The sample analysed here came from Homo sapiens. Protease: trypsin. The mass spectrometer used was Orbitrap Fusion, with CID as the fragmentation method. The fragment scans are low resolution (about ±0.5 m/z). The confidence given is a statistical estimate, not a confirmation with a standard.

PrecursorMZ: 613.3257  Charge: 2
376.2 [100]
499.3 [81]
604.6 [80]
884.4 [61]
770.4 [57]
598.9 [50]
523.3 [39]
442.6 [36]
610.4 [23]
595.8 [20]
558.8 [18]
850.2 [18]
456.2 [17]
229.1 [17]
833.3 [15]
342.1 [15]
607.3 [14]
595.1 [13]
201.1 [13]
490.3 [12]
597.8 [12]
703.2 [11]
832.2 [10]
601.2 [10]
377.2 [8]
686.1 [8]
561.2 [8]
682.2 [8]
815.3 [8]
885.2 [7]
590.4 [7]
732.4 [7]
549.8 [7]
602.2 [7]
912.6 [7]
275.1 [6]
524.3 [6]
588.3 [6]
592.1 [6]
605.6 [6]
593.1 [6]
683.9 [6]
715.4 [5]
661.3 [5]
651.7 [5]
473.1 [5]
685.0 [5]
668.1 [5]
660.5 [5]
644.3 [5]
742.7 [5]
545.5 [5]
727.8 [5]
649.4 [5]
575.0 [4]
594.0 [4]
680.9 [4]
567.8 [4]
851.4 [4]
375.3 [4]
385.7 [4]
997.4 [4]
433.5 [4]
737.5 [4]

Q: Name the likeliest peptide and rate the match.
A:
#1 DLLNC(+57.02)SFK(+229.16) [high, 99%]

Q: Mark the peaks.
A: {"y1": 376.2, "y6 2+": 499.3, "p-H2O 2+": 604.6, "y5": 884.4, "y4": 770.4, "y2": 523.3, "y5 2+": 442.6, "y3": 610.4, "b7": 850.2, "b4": 456.2, "b2": 229.1, "b7-NH3": 833.3, "b3": 342.1, "a2": 201.1, "y6-H2O 2+": 490.3, "b6": 703.2, "b7-H2O": 832.2, "y1 13C": 377.2, "b6-NH3": 686.1, "y5 13C": 885.2, "y2 13C": 524.3, "a5": 588.3, "b7 13C": 851.4, "y4 2+": 385.7, "y6": 997.4}

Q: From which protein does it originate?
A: Nicotinamide phosphoribosyltransferase (NAMPT, P43490), residues 393 to 400.

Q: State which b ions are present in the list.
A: b2, b3, b4, b6 and b7.

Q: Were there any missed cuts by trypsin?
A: Zero missed sites.

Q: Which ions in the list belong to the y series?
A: y1, y2, y3, y4, y5 and y6.